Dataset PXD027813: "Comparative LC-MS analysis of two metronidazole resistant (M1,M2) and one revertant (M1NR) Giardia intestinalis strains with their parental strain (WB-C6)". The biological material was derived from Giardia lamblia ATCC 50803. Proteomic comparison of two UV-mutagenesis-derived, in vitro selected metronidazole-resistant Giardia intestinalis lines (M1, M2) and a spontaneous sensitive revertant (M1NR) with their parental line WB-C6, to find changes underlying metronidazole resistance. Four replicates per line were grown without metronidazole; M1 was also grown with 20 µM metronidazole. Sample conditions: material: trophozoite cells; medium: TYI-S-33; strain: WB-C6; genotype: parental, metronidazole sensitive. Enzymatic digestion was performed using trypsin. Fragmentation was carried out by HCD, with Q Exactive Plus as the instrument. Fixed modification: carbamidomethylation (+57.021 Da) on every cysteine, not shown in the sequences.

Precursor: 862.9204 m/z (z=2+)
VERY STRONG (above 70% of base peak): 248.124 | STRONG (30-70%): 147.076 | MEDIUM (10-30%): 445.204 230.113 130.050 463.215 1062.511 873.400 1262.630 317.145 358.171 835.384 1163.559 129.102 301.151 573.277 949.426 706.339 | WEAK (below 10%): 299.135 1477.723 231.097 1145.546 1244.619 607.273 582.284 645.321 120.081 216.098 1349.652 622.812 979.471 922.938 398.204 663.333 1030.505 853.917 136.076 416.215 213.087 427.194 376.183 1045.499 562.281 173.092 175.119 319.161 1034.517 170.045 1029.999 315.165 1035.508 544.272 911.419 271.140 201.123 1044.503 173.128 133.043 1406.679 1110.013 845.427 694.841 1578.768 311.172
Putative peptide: KSEFDVENITVSGATQ, 0.99
Modifications: none | Mass error: -0.1 ppm | Explained intensity: 81% | Source protein: Ribosomal protein S17 (GL50803_006135, A8BRG5) | Cleavage: one end was not made by the enzyme | Residues the ladder does not order: K1-D5
What each peak is: [(147.08, "y1 +Q"), (248.12, "y2 +T"), (319.16, "y3 +A"), (376.18, "y4 +G"), (463.22, "y5 +S"), (562.28, "y6 +V"), (663.33, "y7 +T"), (607.27, "b5"), (706.34, "b6 +V"), (835.38, "b7 +E"), (949.43, "b8 +N"), (1062.51, "b9 +I"), (1163.56, "b10 +T"), (582.28, "b10++"), (1262.63, "b11 +V"), (1349.65, "b12 +S"), (1406.68, "b13 +G"), (1477.72, "b14 +A"), (1578.77, "b15 +T"), (130.05, "y1-NH3"), (230.11, "y2-H2O"), (231.10, "y2-NH3"), (301.15, "y3-H2O"), (358.17, "y4-H2O"), (445.20, "y5-H2O"), (544.27, "y6-H2O"), (645.32, "y7-H2O"), (1044.50, "b9-H2O"), (1145.55, "b10-H2O"), (573.28, "b10-H2O++"), (1244.62, "b11-H2O"), (622.81, "b11-H2O++"), (694.84, "b13-H2O++"), (1034.52, "a9"), (853.92, "parent-H2O++"), (173.09, "int. AT"), (173.13, "int. TV-CO"), (201.12, "int. TV"), (216.10, "int. SGA"), (315.17, "int. VSGA"), (317.15, "int. SGAT"), (120.08, "Imm-F")]